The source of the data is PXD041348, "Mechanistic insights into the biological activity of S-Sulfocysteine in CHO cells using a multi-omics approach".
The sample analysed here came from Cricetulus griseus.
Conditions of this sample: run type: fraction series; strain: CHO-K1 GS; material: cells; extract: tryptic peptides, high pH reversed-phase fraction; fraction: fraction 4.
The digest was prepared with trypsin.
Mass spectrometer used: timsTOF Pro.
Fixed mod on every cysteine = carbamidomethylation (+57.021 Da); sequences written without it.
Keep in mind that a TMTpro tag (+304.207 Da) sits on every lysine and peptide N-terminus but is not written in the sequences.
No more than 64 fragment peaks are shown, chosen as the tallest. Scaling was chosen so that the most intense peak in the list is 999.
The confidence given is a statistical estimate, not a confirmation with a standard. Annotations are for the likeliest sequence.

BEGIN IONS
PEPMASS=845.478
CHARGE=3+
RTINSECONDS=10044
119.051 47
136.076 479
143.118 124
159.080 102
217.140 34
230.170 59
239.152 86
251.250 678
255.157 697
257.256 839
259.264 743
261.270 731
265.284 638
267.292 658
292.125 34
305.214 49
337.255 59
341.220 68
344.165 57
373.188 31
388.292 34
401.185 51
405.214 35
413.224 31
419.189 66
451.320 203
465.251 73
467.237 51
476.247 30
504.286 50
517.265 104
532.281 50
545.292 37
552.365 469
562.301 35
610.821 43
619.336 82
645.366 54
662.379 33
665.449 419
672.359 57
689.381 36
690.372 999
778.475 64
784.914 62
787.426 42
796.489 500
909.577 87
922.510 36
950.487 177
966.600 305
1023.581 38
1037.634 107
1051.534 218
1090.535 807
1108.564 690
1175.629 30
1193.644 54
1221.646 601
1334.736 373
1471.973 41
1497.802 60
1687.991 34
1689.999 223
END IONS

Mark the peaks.
mz,ion
451.32,y1
552.37,y2
665.45,y3
796.49,y4
909.58,y5
966.60,y6
1037.63,y7
619.34,b3
690.37,b4
787.43,b5
950.49,b6
1051.53,b7
1108.56,b8
1221.65,b9
1334.74,b10
1497.80,b11
778.48,y4-H2O
545.29,b2-NH3
672.36,b4-H2O
1090.54,b8-H2O
662.38,a4
1193.64,a9
373.19,internal AGIM
405.21,internal LYAG
419.19,internal PYTG
136.08,imm Y
305.21,tag ion

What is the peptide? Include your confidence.
QEGAPYTGILYAGIMLTK (confidence 0.99)

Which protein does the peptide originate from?
Trifunctional purine biosynthetic protein adenosine-3 (Gart, G3GT56), residues 264 to 281.

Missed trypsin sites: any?
None present.

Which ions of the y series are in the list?
y1, y2, y3, y4, y5, y6 and y7.